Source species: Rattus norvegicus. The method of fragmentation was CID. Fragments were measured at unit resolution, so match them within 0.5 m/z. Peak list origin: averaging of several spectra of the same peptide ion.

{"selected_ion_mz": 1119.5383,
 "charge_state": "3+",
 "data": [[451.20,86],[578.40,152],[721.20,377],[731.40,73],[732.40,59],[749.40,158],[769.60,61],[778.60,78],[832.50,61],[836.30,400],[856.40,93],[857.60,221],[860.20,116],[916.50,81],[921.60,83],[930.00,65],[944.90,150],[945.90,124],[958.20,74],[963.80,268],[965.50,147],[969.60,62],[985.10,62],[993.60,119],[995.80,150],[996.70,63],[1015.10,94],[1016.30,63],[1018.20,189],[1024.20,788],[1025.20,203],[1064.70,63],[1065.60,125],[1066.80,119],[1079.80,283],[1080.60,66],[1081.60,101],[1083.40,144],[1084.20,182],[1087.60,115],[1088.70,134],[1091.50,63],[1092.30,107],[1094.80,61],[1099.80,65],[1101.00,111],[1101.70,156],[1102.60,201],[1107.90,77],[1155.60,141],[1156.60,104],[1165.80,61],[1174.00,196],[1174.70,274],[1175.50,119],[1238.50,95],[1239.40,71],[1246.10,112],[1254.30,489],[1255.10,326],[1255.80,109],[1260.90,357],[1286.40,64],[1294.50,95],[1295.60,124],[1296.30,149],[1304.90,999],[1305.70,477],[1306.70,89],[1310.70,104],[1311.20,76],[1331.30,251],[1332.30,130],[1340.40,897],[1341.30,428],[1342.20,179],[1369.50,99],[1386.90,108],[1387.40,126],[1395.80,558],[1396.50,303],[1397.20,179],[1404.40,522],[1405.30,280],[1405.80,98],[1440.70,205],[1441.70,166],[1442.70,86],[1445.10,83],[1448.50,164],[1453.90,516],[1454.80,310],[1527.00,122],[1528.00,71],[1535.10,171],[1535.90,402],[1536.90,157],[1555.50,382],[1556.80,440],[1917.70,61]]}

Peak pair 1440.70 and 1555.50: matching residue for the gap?
Gap: 114.80 | Match: aspartate (D) | Residue mass: 115.03

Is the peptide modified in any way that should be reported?
Yes. What should be reported: carbamidomethylation on C8.

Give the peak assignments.
b(3) = 451.20 | y(9)^2 = 578.40 | y(12)^2 = 721.20 | b(6)-H2O = 731.40 | b(6) = 749.40 | y(6) = 769.60 | y(13)^2 = 778.60 | b(7)-H2O = 832.50 | y(7) = 856.40 | y(14)^2 = 860.20 | y(15)^2 = 916.50 | y(16)^2 = 944.90 | y(8) = 969.60 | y(17)^2 = 995.80 | y(18)^2 = 1024.20 | b(9) = 1081.60 | b(20)^2 = 1101.70 | y(9) = 1155.60 | y(9) isotope = 1156.60 | y(21)^2 = 1174.00 | y(22)^2 = 1254.30 | b(23)^2 = 1294.50 | y(23)^2 = 1304.90 | b(11) = 1310.70 | y(24)-H2O^2 = 1331.30 | y(24)^2 = 1340.40 | y(25)^2 = 1404.40 | y(12) = 1440.70 | y(12) isotope = 1441.70 | y(26)^2 = 1453.90 | y(27)^2 = 1535.10 | y(13) = 1555.50

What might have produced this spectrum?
{"TWYVQATC(cam)ATQGTGLYDGLDWLSHELSKR": "99%"}

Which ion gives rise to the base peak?
Identity of m/z 1304.90: y(23)^2 - the last 23 residues (TCATQGTGLYDGLDWLSHELSKR), charge 2+.

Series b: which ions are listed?
b3, b6, b9, b11, b20 and b23.

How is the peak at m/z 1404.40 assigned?
m/z 1404.40, ion y(25)^2, the last 25 residues (QATCATQGTGLYDGLDWLSHELSKR), charge 2+.